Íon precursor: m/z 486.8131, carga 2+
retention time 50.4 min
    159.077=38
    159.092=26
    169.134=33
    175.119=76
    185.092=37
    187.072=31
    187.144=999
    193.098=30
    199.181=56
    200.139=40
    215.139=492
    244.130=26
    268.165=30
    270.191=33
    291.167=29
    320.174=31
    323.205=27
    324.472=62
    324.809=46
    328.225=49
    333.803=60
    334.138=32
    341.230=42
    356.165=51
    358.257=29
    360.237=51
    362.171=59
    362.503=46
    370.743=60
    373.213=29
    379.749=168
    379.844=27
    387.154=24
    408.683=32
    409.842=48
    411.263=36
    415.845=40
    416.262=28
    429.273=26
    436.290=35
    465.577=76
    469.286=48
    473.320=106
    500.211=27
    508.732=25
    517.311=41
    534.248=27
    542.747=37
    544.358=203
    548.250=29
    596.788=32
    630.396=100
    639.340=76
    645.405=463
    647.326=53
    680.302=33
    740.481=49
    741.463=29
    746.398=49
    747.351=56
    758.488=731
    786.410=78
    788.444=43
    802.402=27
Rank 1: TILTAIGRK, 0.99
Monoisotopic mass: 971.6128 Da
Precursor error: -1.1 ppm
Intensity explained: 63%
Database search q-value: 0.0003
Protein match: RNA-binding protein KhpA (khpA, O66524)
Protein positions: 60-68
Species: Aquifex aeolicus
Precursor neutral mass: 971.612 Da
Order not fixed by the main ion series: G7-K9
Matched peaks: 187.144 a2, 215.139 b2, 323.205 y6(2+), 328.225 b3, 360.237 y3, 370.743 y7-H2O(2+), 379.749 y7(2+), 411.263 b4-H2O, 429.273 b4, 436.290 y8(2+), 473.320 y4, 544.358 y5, 645.405 y6, 740.481 y7-H2O, 741.463 y7-NH3, 758.488 y7

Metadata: The sample was prepared from Aquifex aeolicus. Experimental condition: strain: VF5; material: cells; medium: SME mineral medium with H2/CO2 and thiosulfate; time: late exponential phase; extract: soluble fraction. The peptides result from digestion with trypsin. Fragmentation by HCD; spectra measured on Q Exactive.